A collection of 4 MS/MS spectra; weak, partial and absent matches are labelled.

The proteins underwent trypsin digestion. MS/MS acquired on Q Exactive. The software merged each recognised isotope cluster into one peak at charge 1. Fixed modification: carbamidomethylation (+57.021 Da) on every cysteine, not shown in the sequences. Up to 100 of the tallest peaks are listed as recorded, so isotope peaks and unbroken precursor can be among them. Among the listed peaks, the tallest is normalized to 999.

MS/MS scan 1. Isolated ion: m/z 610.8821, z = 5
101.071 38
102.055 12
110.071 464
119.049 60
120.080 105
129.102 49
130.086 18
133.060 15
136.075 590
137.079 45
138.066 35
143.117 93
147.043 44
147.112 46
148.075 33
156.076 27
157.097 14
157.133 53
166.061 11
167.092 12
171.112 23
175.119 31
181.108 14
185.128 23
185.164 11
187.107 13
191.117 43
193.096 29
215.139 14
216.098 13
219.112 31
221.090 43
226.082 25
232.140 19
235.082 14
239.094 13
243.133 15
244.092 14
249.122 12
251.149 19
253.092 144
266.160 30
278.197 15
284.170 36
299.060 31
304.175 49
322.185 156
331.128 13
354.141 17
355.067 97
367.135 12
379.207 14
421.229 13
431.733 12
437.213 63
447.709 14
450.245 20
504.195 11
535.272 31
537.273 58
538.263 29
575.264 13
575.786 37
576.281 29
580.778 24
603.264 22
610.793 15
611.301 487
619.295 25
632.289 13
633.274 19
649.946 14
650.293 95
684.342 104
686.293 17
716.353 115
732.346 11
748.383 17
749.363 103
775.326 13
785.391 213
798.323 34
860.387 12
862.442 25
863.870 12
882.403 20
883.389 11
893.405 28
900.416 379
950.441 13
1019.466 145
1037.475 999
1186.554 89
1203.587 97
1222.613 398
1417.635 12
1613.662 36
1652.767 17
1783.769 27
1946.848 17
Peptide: YGIENGHM[Oxidation]ETIHAFTNDQNLVDNHHK, probable
Theoretical neutral mass: 3049.3737 Da
Peak labels: imm Q = 101.071, imm E = 102.055, imm H = 110.071, imm F = 120.080, y1-H2O = 129.102, y1-NH3 = 130.086, imm Y = 136.075, imm Y isotope = 137.079, y1 = 147.112, a2 = 193.096, b2 = 221.090, y2-H2O = 266.160, y2 = 284.170, int IHA = 322.185, int DNH = 367.135, y3 = 421.229, y7++ = 431.733, int DNHH = 504.195, y4 = 535.272, y5-H2O = 632.289, y5-NH3 = 633.274, y5 = 650.293, y6-NH3 = 732.346, y6 = 749.363, y7 = 862.442, y12-NH3 = 1417.635, y14 = 1652.767, b17 = 1946.848

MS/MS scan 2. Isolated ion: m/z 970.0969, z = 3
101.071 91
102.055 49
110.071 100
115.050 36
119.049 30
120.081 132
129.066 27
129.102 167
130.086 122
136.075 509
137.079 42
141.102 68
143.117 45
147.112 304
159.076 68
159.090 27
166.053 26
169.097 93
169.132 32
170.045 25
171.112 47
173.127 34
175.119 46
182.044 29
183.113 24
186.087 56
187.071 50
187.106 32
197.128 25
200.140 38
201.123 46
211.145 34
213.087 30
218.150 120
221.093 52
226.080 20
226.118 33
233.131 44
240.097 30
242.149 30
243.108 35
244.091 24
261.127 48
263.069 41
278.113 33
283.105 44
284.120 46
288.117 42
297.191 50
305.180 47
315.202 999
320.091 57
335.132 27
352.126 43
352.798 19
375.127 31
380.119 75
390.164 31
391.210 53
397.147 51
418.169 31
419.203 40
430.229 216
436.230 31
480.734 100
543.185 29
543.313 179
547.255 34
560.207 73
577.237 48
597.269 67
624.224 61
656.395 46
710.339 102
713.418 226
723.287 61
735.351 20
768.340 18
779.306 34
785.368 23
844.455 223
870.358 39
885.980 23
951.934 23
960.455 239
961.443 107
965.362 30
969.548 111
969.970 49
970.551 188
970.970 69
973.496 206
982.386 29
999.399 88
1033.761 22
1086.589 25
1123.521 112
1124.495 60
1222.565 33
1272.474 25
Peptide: GGQGNYGYNAATGEYGDM[Oxidation]LEMGILDPAK, secure
Theoretical neutral mass: 2907.2691 Da
Peak labels: imm Q = 101.071, imm E = 102.055, b2 = 115.050, y1-H2O = 129.102, y1-NH3 = 130.086, imm Y = 136.075, imm Y isotope = 137.079, int PA-CO = 141.102, int GI-CO = 143.117, y1 = 147.112, int TG = 159.076, int PA = 169.097, int GI = 171.112, int GQ = 186.087, int GE = 187.071, y2-H2O = 200.140, y2-NH3 = 201.123, int DP = 213.087, y2 = 218.150, int YG = 221.093, b3-NH3 = 226.080, int M[Oxidation]L-CO = 233.131, b3 = 243.108, int M[Oxidation]L = 261.127, int DM[Oxidation] = 263.069, int NY = 278.113, b4-NH3 = 283.105, int TGE = 288.117, y3-H2O = 297.191, y3 = 315.202, int GDM[Oxidation] = 320.091, int GNY = 335.132, b5-NH3 = 397.147, y4 = 430.229, y5 = 543.313, b6-NH3 = 560.207, b6 = 577.237, y6 = 656.395, y7 = 713.418, b8-H2O = 779.306, y8 = 844.455, b10-NH3 = 965.362, y9 = 973.496, b10 = 982.386, y10 = 1086.589

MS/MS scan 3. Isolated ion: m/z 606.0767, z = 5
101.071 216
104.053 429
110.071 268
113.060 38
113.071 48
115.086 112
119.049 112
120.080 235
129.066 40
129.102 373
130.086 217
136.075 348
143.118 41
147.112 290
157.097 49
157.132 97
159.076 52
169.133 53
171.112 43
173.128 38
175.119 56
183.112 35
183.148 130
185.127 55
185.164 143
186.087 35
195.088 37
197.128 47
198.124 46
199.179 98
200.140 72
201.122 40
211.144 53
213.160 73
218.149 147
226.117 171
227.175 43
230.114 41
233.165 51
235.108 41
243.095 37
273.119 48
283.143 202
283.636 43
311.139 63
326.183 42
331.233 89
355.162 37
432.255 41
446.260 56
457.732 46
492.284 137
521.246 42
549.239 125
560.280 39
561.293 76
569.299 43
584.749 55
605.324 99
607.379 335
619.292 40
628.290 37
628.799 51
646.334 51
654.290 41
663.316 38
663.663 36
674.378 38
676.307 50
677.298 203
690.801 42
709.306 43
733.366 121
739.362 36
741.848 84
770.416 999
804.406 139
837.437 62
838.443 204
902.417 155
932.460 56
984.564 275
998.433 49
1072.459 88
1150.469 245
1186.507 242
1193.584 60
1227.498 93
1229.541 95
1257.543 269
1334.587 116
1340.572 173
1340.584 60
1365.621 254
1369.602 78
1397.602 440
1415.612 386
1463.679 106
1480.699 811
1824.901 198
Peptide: IGM[Oxidation]THTHFMNATGMPQEGHQASAEDLAK, uncertain; alternatively IGMTHTHFM[Oxidation]NATGMPQEGHQASAEDLAK, uncertain
Same sequence; the site is what is uncertain.
Peak labels for the leading candidate: imm Q = 101.071, imm M = 104.053, imm H = 110.071, imm F = 120.080, y1-H2O = 129.102, y1-NH3 = 130.086, a2 = 143.118, y1 = 147.112, int LA-CO = 157.132, int TG = 159.076, b2 = 171.112, int LA = 185.127, int NA = 186.087, int GH = 195.088, int PQ-CO = 198.124, y2-H2O = 200.140, y2-NH3 = 201.122, y2 = 218.149, int PQ = 226.117, int ATG = 230.114, y3 = 331.233, int PQE = 355.162, y4 = 446.260, y9-H2O++ = 457.732, int PQEGH = 549.239, b10-H2O++ = 584.749, y12-H2O++ = 619.292, y12++ = 628.290, y6 = 646.334, int PQEGHQ = 677.298, y7 = 733.366, y8 = 804.406, y9 = 932.460, b9 = 1072.459, b10 = 1186.507, a11 = 1229.541, b11 = 1257.543, b12-H2O = 1340.584, y13-H2O = 1365.621, b13-H2O = 1397.602, b13 = 1415.612, y14-NH3 = 1463.679, y14 = 1480.699

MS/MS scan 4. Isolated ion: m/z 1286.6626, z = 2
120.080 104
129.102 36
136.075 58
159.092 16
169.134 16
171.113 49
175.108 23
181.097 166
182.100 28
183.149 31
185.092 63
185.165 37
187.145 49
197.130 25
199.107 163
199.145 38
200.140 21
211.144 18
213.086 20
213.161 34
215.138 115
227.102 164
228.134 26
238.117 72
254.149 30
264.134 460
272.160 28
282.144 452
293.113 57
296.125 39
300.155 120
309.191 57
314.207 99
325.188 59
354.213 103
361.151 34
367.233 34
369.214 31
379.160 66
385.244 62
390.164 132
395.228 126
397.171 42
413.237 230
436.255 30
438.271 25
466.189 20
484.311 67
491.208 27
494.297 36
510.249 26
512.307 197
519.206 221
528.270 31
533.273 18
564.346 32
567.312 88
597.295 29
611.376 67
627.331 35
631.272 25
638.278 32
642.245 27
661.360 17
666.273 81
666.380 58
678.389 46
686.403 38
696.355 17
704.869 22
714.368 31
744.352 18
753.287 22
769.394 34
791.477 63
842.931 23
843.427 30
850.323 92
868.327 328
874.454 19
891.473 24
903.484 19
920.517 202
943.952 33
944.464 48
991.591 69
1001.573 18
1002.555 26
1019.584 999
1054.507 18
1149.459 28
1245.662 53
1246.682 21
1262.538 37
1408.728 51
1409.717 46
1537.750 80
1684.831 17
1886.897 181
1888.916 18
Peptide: no peptide assigned